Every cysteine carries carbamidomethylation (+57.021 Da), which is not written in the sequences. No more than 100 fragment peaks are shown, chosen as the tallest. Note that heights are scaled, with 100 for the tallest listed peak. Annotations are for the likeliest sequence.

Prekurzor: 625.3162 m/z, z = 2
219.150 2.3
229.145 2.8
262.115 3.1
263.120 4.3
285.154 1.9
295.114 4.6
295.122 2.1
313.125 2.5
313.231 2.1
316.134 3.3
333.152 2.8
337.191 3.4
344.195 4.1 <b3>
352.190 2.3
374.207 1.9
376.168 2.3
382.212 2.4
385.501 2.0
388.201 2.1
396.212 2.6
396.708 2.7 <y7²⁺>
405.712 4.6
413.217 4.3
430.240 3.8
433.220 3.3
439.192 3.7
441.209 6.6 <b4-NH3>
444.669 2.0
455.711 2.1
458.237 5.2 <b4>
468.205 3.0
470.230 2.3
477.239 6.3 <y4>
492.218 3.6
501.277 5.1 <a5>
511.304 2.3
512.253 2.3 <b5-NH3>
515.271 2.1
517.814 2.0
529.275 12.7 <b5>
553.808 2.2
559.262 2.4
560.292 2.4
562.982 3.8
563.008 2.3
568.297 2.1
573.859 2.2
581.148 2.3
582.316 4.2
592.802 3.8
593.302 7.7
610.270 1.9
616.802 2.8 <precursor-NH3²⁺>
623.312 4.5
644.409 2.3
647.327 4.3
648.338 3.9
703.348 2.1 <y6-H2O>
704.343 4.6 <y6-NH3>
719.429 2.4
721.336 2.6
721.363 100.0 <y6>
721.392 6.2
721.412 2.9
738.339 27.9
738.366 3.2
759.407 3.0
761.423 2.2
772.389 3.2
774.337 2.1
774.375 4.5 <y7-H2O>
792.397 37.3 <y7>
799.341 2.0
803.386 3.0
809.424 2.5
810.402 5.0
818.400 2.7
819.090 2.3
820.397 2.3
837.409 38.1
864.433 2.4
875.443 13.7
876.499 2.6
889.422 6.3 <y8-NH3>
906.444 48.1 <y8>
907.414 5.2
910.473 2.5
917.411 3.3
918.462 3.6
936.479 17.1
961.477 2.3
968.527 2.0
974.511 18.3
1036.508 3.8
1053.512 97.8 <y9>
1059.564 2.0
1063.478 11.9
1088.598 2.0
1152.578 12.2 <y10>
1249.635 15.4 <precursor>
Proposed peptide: PVFNAPFSNTR
Match probability: 99%
PTMs: none
Monoisotopic mass: 1248.6251 Da
Error: -5.8 ppm
Matched intensity: 52%
Bonds covered: 6 of 10
Taxon: Escherichia coli
Termini: one end was not made by the enzyme

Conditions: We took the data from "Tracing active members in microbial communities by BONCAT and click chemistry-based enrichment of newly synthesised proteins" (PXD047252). The study covers Saccharomyces cerevisiae and Escherichia coli str. K-12 substr. W3110. Conditions of this sample: extract: newly synthesised protein eluate (amino acid-blocked streptavidin beads). Protease used: trypsin. The instrument was Bruker Daltonics timsTOF series.